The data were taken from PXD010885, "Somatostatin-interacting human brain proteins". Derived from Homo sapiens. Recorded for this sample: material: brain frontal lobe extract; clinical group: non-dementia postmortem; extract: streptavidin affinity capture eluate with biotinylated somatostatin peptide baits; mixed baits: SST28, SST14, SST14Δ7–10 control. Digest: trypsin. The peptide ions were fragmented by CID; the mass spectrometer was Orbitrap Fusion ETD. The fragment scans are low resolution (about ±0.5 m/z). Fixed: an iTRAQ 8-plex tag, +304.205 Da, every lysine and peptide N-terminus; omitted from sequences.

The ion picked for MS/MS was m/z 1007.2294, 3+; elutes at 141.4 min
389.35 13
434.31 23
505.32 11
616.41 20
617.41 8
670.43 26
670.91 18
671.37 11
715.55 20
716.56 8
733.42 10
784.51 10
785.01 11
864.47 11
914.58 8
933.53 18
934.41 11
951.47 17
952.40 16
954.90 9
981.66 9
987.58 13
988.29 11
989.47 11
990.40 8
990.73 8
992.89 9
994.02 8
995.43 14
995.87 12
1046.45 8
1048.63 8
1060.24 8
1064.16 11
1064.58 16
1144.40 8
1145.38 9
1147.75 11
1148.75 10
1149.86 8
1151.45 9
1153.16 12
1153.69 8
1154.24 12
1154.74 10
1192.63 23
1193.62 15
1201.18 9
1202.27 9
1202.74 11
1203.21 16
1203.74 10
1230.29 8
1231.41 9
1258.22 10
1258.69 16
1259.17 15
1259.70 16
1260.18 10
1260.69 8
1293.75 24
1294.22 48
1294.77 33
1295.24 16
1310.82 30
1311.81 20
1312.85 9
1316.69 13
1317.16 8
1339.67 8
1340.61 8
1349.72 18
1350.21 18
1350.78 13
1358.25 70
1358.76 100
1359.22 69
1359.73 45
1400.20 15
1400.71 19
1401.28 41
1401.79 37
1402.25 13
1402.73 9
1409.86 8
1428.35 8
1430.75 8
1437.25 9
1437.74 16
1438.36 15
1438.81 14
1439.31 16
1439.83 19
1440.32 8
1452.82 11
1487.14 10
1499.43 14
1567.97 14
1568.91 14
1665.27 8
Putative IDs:
#1 EAGGNMSIQFLGTVYKVNILTR [0.99]
Modified residues: only the fixed ones
Explained intensity: 28%
Cleavages seen: 16 of 21
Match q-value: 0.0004
Source protein: Propionyl-CoA carboxylase alpha chain, mitochondrial (PCCA, P05165)
Protein positions: 620-641
Residues the ladder does not order: G12-T13, N18-I19, L20-R22
Marked peaks:
| m/z | ion |
|---|---|
| 1294.22 | y21++ |
| 1310.82 | y8 |
| 1192.63 | b9 |
| 434.31 | b1 |
| 616.41 | y5 |
| 715.55 | y6 |
| 1311.81 | y8 M+1 |
| 951.47 | b7 |
| 1258.69 | y20++ |
| 1064.58 | b8 |
| 1193.62 | b9 M+1 |
| 1567.97 | y11 |
| 1568.91 | y11 M+1 |
| 389.35 | y3 |
| 1153.16 | b16++ |
| 1452.82 | b11 |
| 1202.74 | b17++ |
| 505.32 | b2 |
| 1147.75 | y7 |
| 864.47 | b6 |
| 784.51 | y11++ |
| 733.42 | b5 |
| 1201.18 | y18++ |
| 1144.40 | y17++ or b16-H2O++ |
| 1339.67 | b10 |
| 1340.61 | b10 M+1 |
| 914.58 | y13++ |
| 1409.86 | y9 |
| 1046.45 | b8-H2O |
| 716.56 | y6 M+1 |
| 617.41 | y5 M+1 |